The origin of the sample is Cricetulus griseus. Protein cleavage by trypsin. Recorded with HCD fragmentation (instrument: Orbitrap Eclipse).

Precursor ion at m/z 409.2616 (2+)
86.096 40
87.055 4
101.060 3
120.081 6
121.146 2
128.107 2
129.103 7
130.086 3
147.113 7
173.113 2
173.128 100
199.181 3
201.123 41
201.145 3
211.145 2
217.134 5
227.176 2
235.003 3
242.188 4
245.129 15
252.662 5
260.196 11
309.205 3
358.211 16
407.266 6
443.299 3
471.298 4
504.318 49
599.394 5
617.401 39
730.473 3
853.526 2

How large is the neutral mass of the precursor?
Result 816.509 Da; calc: (m/z − 1.00728) × 2.

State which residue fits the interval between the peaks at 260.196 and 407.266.
The interval measures 147.070 and matches phenylalanine (F), residue mass 147.068.

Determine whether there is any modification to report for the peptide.
The answer is no.

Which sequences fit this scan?
SLLPFLK
Certainty: secure, 99%

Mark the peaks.
147.113	y1
260.196	y2
407.266	y3
504.318	y4
252.662	y4^2
617.401	y5
309.205	y5^2
201.123	b2
129.103	y1-18
130.086	y1-17
242.188	y2-18
173.128	a2
199.181	internal-LL-28
211.145	internal-LP
217.134	internal-PF-28
227.176	internal-LL
245.129	internal-PF
358.211	internal-LPF
471.298	internal-LLPF
86.096	immonium L/I
120.081	immonium F

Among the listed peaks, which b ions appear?
b2.

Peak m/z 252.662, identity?
You are looking at y4^2 at m/z 252.662, which corresponds to the last 4 residues (PFLK), charge 2+.

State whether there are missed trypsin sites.
Zero.

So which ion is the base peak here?
The identity of the m/z 173.128 peak is a2: the first 2 residues (SL), charge 1+, minus CO.